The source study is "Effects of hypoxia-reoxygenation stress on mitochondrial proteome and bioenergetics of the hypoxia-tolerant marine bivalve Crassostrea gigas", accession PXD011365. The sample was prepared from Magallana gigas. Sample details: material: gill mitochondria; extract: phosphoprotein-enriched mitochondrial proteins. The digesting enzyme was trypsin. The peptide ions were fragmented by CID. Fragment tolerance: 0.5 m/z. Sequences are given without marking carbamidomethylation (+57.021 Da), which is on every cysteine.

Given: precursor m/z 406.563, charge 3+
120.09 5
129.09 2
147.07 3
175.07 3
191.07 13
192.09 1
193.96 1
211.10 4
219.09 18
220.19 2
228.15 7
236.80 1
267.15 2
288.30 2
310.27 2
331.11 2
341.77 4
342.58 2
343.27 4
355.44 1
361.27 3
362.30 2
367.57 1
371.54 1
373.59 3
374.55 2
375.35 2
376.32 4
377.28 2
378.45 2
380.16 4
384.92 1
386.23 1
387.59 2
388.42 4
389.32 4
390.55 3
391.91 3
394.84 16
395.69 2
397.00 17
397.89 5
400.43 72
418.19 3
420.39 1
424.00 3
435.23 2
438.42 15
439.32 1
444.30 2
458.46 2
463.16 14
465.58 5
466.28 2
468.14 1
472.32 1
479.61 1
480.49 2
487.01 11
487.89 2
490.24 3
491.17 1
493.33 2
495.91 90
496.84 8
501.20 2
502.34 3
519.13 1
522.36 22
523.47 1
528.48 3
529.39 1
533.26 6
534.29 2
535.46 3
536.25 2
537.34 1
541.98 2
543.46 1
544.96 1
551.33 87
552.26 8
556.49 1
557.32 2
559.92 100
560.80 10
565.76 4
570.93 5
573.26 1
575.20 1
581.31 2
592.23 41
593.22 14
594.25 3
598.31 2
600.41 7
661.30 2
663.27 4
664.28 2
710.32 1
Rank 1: VQDTLKDSLAK (99%)
Intensity explained: 31%
Bonds covered: 7 of 10
Source protein: Formin-binding protein 1-like protein (A0A8W8KZG0)
Protein's organism: Magallana gigas
Precursor neutral mass: 1216.667 Da
Order taken from the database: T4-L5, S8-A10
Interpreted peaks: 559.92 y10(2+), 495.91 y9(2+), 438.42 y8(2+), 487.01 y9-18(2+), 228.15 b2, 533.26 y5, 418.19 y4, 147.07 y1, 557.32 b5, 534.29 y5+i